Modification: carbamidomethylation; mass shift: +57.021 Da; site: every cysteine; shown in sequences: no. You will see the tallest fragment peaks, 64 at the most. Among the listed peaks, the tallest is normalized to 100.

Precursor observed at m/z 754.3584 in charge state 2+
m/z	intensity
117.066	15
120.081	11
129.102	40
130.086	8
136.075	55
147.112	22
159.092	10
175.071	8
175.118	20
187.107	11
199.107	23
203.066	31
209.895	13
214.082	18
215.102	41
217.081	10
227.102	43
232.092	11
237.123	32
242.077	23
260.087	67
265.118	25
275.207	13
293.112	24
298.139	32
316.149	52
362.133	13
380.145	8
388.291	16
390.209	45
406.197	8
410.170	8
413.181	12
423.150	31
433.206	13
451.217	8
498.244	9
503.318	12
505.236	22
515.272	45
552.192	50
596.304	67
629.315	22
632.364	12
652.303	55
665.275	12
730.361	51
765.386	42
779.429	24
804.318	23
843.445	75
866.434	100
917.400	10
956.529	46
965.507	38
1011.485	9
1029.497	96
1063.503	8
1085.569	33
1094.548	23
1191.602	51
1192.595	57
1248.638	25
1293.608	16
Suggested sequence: VDTYYTLFDTNR, 99%
Mods: none
Formula: C68H98N16O23
Monoisotopic mass: 1506.6991 Da
Precursor mass error: +2.1 ppm
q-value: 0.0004
Source protein: Nuclear transport factor 2 (LOC116304746, A0A6P8IWP2)
Measured neutral mass: 1506.702 Da
Peptide ends: one end was not made by the enzyme
Assignments: imm. F 120.081 | imm. Y 136.075 | y1+ 175.118 | a2+ 187.107 | b2+ 215.102 | b3-H2O+ 298.139 | b3+ 316.149 | internal-DTY-H2O 362.133 | internal-DTY 380.145 | y3+ 390.209 | y4+ 505.236 | y5+ 652.303 | y6+ 765.386 | y7+ 866.434 | y8-H2O+ 1011.485 | y8+ 1029.497 | y10+ 1293.608

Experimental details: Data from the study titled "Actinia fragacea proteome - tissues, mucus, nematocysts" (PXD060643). The sample comes from Actinia fragacea. Recorded for this sample: extract: SDT buffer protein extract, trypsin digest. Digestion protease: trypsin. Acquisition instrument: Q Exactive HF.